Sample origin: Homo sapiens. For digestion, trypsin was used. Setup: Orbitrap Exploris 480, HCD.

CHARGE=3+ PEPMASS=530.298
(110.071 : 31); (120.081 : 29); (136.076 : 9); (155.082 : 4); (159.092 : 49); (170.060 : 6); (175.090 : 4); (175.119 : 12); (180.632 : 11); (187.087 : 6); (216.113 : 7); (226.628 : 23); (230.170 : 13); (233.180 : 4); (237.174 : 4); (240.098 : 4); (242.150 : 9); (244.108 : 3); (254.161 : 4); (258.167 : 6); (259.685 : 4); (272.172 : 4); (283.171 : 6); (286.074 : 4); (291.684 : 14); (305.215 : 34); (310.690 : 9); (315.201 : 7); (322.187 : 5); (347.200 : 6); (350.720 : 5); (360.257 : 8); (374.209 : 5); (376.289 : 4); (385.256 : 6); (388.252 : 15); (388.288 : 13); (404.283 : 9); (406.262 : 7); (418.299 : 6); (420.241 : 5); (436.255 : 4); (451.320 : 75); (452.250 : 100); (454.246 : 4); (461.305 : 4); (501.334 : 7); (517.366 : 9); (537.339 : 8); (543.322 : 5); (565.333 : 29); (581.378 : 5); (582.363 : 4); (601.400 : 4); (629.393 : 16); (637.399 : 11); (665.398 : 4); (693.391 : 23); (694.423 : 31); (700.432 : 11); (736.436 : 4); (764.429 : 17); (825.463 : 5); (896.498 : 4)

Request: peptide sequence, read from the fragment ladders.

The 3+ precursor ion, m/z 530.298, has neutral mass 1587.872 Da.

In the y series, reading runs from the C-terminus and begins at water plus a proton (19.018):
y1 451.320: +432.302 = K(+304.21)
y2 637.399: +186.079 = W
y3 694.423: +57.024 = G
y4 825.463: +131.040 = M
y5 896.498: +71.035 = A
Mass difference, last y ion to MH+: 692.38 = a gap of unknown composition

b series, N-terminal end first, starting from the mass of a proton (1.007):
b1 452.250: +451.243 = M(+15.99) with the terminal +304.21
b2 565.333: +113.083 = L/I
b3 693.391: +128.058 = Q
b4 764.429: +71.038 = A

The spectrum is assigned to (+304.21)-M(+15.99)LQAMGWK(+304.21), calculated mass 1587.876 Da. Caveat: nothing in these steps tells L from I.

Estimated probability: 0.99
Peaks accounted for: 159.092 (Imm-W) | 216.113 (int GW-CO) | 242.150 (int LQ) | 244.108 (int GW) | 305.215 (tag ion) | 310.690 (y2-NH3²⁺) | 451.320 (y1) | 452.250 (b1) | 501.334 (b2-CH4SO) | 537.339 (a2) | 565.333 (b2) | 629.393 (b3-CH4SO) | 637.399 (y2) | 665.398 (a3) | 693.391 (b3) | 694.423 (y3) | 700.432 (b4-CH4SO) | 736.436 (a4) | 764.429 (b4) | 825.463 (y4) | 896.498 (y5)